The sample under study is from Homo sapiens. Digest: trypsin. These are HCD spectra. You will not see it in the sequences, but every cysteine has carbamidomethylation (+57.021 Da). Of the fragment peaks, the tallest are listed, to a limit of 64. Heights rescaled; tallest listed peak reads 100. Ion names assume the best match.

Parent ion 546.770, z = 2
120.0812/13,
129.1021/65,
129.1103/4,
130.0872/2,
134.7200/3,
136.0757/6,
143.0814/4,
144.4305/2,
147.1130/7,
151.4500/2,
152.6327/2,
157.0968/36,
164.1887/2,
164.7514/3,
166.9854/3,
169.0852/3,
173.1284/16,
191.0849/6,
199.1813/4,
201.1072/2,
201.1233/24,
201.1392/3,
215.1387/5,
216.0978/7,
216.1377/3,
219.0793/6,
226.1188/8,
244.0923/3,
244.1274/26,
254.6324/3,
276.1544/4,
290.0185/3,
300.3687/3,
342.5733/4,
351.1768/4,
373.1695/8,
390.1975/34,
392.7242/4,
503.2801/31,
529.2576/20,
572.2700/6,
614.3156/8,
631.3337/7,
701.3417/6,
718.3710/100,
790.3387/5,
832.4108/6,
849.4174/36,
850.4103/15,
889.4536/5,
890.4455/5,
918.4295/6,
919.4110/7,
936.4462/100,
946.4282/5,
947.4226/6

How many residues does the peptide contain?
9 residues in total.

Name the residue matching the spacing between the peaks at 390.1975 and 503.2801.
The difference is 113.0826, which corresponds to leucine or isoleucine (L/I), residue mass 113.0841.

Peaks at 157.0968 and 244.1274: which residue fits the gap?
Gap 87.0306: serine (S), residue mass 87.0320.

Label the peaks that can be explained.
718.3710 (y6), 936.4462 (y8), 129.1021 (a1), 157.0968 (b1), 849.4174 (y7), 390.1975 (y3), 503.2801 (y4), 244.1274 (b2), 373.1695 (y3-NH3), 226.1188 (b2-H2O), 614.3156 (y5-NH3), 631.3337 (y5), 147.1130 (y1), 216.0978 (internal-SQ), 919.4110 (y8-NH3), 918.4295 (y8-H2O), 219.0793 (internal-SM), 701.3417 (y6-NH3), 191.0849 (internal-SM-CO), 946.4282 (b8), 351.1768 (y6-NH3²⁺), 276.1544 (y2), 244.0923 (internal-NE), 216.1377 (a2), 130.0872 (y1-NH3)

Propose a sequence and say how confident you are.
1) (+43.01)-LSMSQLNEK, almost certain

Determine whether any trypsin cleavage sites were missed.
Count: 0.

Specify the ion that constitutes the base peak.
m/z 718.3710 corresponds to y6, i.e. the last 6 residues (SQLNEK), charge 1+.

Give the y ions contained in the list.
y1, y2, y3, y4, y5, y6, y7 and y8.